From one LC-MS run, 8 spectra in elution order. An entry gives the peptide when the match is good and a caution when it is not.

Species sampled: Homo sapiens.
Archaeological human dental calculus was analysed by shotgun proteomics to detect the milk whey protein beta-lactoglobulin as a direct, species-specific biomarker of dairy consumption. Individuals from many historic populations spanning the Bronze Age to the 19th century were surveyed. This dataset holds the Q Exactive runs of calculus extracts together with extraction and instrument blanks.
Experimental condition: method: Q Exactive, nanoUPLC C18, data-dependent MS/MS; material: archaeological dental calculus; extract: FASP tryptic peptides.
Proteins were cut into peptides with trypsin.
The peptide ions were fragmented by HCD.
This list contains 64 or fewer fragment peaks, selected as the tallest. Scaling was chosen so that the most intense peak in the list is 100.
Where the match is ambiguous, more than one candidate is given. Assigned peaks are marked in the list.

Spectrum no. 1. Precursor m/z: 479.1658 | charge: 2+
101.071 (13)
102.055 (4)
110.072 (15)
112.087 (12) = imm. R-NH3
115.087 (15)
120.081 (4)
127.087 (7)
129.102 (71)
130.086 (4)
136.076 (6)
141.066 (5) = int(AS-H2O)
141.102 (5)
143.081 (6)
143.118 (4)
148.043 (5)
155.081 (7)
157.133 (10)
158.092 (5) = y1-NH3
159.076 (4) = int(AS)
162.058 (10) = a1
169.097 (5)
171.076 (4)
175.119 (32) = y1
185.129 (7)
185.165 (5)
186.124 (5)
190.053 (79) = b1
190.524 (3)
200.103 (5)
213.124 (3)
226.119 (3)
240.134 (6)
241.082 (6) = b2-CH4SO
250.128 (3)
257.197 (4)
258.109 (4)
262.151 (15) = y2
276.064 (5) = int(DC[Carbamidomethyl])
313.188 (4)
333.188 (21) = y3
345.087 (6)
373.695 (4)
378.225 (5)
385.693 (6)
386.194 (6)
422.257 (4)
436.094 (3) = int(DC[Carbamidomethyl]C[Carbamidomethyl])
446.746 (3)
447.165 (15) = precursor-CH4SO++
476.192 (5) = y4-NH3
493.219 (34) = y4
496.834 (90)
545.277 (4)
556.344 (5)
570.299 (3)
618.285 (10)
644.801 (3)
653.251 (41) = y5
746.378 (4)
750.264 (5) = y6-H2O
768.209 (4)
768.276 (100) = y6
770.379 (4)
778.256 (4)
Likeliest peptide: [Acetyl]-M[Oxidation]DC[Carbamidomethyl]C[Carbamidomethyl]ASR
Match confidence: very strong
Modified residues: acetylation on the N-terminus, oxidation on M1, carbamidomethylation on C3 and carbamidomethylation on C4 | Theoretical neutral mass: 956.3150 Da | Intensity explained: 50% | Backbone bonds with an ion: 6 of 6

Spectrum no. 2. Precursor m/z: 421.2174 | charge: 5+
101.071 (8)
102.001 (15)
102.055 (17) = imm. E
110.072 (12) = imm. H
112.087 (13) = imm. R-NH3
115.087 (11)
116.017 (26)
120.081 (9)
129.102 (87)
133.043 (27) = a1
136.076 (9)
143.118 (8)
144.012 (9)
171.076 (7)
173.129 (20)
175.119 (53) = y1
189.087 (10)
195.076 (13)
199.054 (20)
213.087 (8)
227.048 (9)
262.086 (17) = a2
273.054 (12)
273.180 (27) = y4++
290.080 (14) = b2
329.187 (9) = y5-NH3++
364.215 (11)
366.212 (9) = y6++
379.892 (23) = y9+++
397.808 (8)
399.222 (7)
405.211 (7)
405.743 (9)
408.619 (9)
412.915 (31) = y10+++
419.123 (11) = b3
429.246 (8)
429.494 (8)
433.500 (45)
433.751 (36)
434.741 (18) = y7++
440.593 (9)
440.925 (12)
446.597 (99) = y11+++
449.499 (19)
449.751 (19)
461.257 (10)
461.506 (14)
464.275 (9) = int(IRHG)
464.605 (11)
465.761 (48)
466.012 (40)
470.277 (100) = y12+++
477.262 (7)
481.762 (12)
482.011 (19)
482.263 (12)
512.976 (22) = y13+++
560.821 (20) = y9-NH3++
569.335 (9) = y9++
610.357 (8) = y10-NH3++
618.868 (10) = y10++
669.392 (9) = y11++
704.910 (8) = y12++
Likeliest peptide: C[Carbamidomethyl]EEM[Oxidation]KATVIRHGETLRR
Match confidence: very strong
Modified residues: carbamidomethylation on C1 and oxidation on M4 | Theoretical neutral mass: 2101.0521 Da | Intensity explained: 47% | Backbone bonds with an ion: 11 of 16

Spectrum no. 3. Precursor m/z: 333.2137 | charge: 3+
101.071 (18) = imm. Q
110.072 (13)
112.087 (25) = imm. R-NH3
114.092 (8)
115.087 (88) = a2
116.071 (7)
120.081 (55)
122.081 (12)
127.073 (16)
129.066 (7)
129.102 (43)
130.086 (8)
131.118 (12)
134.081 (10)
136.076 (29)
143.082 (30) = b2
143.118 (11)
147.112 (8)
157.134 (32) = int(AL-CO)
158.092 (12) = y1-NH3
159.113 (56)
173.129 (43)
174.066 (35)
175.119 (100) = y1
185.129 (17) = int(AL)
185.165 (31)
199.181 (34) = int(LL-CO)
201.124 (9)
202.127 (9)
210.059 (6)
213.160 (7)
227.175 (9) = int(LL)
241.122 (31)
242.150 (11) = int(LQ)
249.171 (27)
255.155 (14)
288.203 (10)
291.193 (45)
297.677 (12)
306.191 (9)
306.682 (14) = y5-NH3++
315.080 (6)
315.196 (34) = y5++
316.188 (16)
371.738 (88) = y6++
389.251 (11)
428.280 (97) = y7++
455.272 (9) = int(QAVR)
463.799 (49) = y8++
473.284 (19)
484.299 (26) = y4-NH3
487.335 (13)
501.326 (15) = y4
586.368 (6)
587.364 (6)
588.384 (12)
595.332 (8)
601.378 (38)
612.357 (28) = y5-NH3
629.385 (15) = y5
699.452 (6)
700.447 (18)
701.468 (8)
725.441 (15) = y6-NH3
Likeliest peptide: AALLQAVRR
Match confidence: very strong
Modified residues: none | Theoretical neutral mass: 996.6192 Da | Intensity explained: 51% | Backbone bonds with an ion: 6 of 8

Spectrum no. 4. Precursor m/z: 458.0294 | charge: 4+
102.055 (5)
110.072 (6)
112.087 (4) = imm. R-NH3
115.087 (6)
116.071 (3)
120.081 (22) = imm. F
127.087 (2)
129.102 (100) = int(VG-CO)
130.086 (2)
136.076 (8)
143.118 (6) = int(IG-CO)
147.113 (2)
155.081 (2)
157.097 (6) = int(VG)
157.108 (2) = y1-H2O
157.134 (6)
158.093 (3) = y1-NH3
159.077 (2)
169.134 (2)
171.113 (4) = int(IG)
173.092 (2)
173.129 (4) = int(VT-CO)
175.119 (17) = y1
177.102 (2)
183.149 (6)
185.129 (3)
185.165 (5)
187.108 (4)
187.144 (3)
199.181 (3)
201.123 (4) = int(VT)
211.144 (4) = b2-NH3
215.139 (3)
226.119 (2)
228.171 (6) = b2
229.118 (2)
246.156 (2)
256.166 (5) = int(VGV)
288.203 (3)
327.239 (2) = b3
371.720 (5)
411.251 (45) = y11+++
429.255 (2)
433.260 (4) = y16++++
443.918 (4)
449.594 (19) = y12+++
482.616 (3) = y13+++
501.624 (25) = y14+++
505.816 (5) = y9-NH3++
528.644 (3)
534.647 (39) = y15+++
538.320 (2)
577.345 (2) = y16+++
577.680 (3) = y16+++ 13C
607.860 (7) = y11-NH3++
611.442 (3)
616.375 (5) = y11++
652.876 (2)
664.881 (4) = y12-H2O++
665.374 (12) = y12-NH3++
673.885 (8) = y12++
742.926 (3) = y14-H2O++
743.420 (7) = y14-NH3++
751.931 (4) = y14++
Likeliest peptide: VKVGVN[Deamidated]GFGRIGRLVTR
Match confidence: strong
Modified residues: deamidation on N6 | Theoretical neutral mass: 1828.0795 Da | Intensity explained: 78% | Backbone bonds with an ion: 7 of 16

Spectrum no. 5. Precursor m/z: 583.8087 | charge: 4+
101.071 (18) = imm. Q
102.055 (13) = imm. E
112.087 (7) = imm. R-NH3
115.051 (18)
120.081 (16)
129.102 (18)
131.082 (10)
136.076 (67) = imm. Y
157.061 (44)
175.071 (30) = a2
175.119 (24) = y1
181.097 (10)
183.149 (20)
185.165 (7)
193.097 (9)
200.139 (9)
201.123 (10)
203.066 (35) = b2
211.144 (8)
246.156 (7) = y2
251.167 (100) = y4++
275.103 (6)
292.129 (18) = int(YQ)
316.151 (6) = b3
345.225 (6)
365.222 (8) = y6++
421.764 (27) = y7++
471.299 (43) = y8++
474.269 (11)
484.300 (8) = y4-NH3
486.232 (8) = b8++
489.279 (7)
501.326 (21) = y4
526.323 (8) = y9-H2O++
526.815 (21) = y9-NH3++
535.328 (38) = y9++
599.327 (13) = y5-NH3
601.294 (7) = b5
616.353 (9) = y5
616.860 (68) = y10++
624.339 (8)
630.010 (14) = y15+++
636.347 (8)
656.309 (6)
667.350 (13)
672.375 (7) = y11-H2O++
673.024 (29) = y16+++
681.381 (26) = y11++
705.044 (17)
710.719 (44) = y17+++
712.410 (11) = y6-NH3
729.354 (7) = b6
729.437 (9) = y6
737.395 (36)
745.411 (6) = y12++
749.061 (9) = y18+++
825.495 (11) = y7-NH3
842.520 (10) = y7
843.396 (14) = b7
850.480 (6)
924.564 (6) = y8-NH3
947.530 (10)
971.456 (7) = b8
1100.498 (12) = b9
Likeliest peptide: SDLERQNQEYQVLLDVRAR
Match confidence: very strong
Modified residues: none | Theoretical neutral mass: 2331.1931 Da | Intensity explained: 73% | Backbone bonds with an ion: 17 of 18

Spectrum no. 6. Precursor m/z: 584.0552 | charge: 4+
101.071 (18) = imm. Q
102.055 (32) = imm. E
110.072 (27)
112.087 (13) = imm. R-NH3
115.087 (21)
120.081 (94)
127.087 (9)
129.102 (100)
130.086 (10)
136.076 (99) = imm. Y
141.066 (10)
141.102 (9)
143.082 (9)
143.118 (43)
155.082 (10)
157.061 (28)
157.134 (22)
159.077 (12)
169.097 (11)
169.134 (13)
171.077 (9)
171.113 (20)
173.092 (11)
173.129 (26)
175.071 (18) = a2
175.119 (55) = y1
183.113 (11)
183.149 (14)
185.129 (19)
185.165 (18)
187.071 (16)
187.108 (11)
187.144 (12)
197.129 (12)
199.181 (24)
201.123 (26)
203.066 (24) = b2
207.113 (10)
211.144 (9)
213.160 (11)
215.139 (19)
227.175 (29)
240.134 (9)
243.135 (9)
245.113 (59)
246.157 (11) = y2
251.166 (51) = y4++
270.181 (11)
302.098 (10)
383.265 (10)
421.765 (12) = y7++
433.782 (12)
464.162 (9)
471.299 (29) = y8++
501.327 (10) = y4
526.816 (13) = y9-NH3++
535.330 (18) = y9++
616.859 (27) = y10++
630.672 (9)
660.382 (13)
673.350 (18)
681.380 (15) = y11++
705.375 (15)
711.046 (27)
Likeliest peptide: SDLERQNQEYQVLLDVRAR selected as M+1
Match confidence: moderate
Not ruled out: SDLERQN[Deamidated]QEYQVLLDVRAR, very weak; SDLERQ[Deamidated]NQEYQVLLDVRAR, very weak; SDLERQNQ[Deamidated]EYQVLLDVRAR, very weak

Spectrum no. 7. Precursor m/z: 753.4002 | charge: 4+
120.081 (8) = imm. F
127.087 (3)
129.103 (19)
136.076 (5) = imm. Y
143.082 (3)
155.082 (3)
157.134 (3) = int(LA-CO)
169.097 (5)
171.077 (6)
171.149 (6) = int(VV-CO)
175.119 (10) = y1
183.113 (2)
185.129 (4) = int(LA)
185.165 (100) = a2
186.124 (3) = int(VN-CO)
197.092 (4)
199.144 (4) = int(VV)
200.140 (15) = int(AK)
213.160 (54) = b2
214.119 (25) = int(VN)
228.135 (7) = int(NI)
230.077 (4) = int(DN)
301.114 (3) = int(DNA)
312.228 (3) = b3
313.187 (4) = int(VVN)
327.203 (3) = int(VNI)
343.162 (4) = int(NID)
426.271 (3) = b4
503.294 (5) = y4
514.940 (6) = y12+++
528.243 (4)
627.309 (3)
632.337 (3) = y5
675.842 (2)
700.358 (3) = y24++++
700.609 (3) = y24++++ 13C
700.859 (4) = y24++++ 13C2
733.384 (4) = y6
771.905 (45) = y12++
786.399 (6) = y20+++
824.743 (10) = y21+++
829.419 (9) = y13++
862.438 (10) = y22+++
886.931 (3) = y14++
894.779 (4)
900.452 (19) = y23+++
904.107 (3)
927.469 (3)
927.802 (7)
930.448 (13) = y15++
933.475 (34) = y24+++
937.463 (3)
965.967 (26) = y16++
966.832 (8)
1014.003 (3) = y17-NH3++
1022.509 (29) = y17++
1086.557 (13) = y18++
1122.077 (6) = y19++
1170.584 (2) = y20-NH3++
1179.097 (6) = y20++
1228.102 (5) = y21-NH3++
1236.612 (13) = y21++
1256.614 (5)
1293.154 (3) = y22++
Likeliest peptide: LVVNIDNAKLASDDFRSKYQTEQSLR
Match confidence: very strong
Modified residues: none | Theoretical neutral mass: 3009.5520 Da | Intensity explained: 86% | Backbone bonds with an ion: 17 of 25

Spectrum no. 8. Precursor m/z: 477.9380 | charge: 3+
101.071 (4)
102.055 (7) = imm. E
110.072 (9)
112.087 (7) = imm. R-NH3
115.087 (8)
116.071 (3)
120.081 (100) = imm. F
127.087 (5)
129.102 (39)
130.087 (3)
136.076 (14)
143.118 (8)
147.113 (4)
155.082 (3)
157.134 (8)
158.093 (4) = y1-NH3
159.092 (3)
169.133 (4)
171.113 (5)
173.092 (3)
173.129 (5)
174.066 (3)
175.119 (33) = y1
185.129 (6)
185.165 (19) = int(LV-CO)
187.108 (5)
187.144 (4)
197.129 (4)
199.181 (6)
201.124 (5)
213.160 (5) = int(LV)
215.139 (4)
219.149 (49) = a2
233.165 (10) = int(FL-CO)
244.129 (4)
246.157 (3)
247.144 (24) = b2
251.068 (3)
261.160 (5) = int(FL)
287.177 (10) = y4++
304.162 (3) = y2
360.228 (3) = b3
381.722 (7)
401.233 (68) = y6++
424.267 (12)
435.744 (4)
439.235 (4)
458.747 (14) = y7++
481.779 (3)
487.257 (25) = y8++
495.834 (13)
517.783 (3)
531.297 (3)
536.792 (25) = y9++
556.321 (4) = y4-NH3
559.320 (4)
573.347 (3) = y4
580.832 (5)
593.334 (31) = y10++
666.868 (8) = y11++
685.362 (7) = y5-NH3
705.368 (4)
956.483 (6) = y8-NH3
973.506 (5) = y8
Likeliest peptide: VFLVGN[Deamidated]VEIRER
Match confidence: very strong
Modified residues: deamidation on N6 | Theoretical neutral mass: 1430.7882 Da | Intensity explained: 67% | Backbone bonds with an ion: 9 of 11